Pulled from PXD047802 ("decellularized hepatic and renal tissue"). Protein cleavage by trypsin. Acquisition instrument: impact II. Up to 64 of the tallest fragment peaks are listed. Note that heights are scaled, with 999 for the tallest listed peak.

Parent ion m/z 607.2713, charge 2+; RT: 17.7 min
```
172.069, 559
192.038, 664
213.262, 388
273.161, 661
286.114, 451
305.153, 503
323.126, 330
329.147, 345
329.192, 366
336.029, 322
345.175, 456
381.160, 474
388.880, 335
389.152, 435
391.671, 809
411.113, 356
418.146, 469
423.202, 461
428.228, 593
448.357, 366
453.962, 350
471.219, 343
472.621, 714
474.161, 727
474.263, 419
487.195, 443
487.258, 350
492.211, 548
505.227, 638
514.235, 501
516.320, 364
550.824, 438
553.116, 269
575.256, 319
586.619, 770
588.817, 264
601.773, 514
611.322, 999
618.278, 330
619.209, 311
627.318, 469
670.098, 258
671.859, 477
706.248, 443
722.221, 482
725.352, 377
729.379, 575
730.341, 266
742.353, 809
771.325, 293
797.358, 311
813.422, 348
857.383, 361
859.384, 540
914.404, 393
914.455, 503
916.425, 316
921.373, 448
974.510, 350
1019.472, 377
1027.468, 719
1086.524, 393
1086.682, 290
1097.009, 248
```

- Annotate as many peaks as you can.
  611.32 y6
742.35 y7
1027.47 y10
505.23 y10-H2O(2+)
514.24 y10(2+)
914.40 y9
725.35 y7-NH3
329.19 y3
857.38 y8

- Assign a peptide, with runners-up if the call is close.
  GEP[Oxidation]GDMGPQGPR
Probability: 90%
Also possible: -

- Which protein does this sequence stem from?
  Collagen alpha-1(V) chain (Col5a1, O88207), residues 583 to 594.

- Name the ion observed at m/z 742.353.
  m/z 742.353 represents y7, namely the last 7 residues (MGPQGPR), charge 1+.

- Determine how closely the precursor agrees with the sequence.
  Calculation gives m/z 607.2669, hence an error of +7.2 ppm.

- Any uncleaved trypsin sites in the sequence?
  No.